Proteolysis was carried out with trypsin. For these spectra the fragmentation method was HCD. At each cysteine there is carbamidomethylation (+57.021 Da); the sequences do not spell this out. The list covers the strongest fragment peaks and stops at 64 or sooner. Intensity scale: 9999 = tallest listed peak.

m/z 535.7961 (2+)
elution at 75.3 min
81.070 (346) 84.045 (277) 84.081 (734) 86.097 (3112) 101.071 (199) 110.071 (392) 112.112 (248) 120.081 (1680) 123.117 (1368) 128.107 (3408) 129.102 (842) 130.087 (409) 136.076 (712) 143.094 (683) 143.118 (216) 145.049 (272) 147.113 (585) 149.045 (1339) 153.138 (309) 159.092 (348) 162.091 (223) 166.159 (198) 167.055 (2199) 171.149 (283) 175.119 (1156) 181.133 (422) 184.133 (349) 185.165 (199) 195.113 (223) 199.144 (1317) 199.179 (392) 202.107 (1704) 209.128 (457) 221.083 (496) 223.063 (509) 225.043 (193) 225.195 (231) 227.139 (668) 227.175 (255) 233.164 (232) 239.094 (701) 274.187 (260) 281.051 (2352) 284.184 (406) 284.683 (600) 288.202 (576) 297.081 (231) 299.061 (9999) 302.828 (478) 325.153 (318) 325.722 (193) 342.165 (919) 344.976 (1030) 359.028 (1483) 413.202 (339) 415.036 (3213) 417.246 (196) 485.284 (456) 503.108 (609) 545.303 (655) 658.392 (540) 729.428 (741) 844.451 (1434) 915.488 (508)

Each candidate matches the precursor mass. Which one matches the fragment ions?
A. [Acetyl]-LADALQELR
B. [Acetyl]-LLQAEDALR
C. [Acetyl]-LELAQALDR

It's A: [Acetyl]-LADALQELR.

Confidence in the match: strong
What each peak is: y1 175.12; y2 288.20; y3 417.25; y4 545.30; y5 658.39; y6 729.43; y7 844.45; y8 915.49; b2 227.14; b3 342.17; b4 413.20; b2-18 209.13; a1 128.11; a2 199.14; Imm-E-18 84.05; Imm-L/I 86.10; Imm-Q 101.07